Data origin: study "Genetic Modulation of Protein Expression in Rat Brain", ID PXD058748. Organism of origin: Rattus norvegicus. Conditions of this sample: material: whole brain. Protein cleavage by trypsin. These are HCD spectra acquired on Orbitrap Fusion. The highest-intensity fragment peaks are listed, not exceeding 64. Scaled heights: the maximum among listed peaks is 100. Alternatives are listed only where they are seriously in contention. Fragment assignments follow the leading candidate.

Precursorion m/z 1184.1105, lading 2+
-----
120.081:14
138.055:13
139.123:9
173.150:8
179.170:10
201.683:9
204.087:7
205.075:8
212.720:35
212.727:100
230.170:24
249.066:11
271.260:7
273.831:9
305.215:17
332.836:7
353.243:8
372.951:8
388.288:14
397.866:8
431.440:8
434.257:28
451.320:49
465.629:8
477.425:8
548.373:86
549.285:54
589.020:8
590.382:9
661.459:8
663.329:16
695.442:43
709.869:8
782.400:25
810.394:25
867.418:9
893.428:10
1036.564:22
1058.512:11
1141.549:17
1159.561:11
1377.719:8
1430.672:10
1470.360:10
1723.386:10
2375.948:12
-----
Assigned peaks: 548.373 y2; 549.285 b2; 451.320 y1; 695.442 y3; 434.257 b1; 810.394 b5; 782.400 a5; 1036.564 y6; 305.215 tag ion; 1141.549 b8-H2O; 663.329 b4; 120.081 imm F; 1058.512 b7; 1159.561 b8; 893.428 b6-H2O
Putative peptide: (tmtpro)-EDGGFTFTATPEDFPK(tmtpro)
Assignment confidence: very high
PTMs: a TMTpro tag on the N-terminus and a TMTpro tag on K16 | Mass error: +5.8 ppm | Cleavages seen: 10 of 15 | Protein match: Transducin beta-like protein 2 (Tbl2, A6J0E6) | Residues: 166-181 | Taxon: Rattus norvegicus | Neutral mass: 2366.206 Da | Order not shown by the fragments: T6-F7, A9-T10, P11-D13